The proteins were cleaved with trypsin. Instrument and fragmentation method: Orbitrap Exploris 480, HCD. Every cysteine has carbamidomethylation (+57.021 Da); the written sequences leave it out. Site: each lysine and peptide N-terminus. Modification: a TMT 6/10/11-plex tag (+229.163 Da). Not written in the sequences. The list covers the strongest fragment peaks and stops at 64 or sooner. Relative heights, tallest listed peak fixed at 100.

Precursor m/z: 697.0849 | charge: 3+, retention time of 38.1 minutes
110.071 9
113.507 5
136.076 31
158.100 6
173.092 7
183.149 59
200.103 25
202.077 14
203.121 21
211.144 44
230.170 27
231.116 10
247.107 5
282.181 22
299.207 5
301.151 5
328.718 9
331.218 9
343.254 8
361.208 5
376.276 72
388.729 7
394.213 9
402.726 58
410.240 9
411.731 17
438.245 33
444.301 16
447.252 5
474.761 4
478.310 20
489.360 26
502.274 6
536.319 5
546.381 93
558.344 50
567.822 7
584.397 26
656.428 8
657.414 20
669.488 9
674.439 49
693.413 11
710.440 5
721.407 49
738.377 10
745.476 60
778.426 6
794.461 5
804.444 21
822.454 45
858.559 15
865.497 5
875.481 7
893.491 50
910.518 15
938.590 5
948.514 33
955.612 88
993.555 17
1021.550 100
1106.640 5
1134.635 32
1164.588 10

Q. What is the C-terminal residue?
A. K, that is, lysine.

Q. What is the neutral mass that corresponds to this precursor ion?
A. Neutral mass = 3 × (m/z − 1.00728) = 2088.233 Da.

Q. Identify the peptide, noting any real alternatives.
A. TINYTAQLPLAQGIK (very strong, 99%)

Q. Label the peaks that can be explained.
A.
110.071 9 ?
113.507 5 ?
136.076 31 Y immonium
158.100 6 ?
173.092 7 int(TA)
183.149 59 int(LP-CO)
200.103 25 int(AQ)
202.077 14 ?
203.121 21 ?
211.144 44 int(LP)
230.170 27 cleaved tag
231.116 10 ?
247.107 5 ?
282.181 22 int(PLA)
299.207 5 ?
301.151 5 int(TAQ)
328.718 9 ?
331.218 9 b(1)
343.254 8 ?
361.208 5 ?
376.276 72 y(1)
388.729 7 ?
394.213 9 ?
402.726 58 ?
410.240 9 int(AQLP)
411.731 17 ?
438.245 33 ?
444.301 16 b(2)
447.252 5 ?
474.761 4 ?
478.310 20 y(7)++
489.360 26 y(2)
502.274 6 ?
536.319 5 ?
546.381 93 y(3)
558.344 50 b(3)
567.822 7 ?
584.397 26 ?
656.428 8 y(4)-H2O
657.414 20 y(4)-NH3
669.488 9 ?
674.439 49 y(4)
693.413 11 a(4)
710.440 5 ?
721.407 49 b(4)
738.377 10 ?
745.476 60 y(5)
778.426 6 ?
794.461 5 a(5)
804.444 21 b(5)-H2O
822.454 45 b(5)
858.559 15 y(6)
865.497 5 a(6)
875.481 7 b(6)-H2O
893.491 50 b(6)
910.518 15 ?
938.590 5 y(7)-NH3
948.514 33 ?
955.612 88 y(7)
993.555 17 a(7)
1021.550 100 b(7)
1106.640 5 a(8)
1134.635 32 b(8)
1164.588 10 ?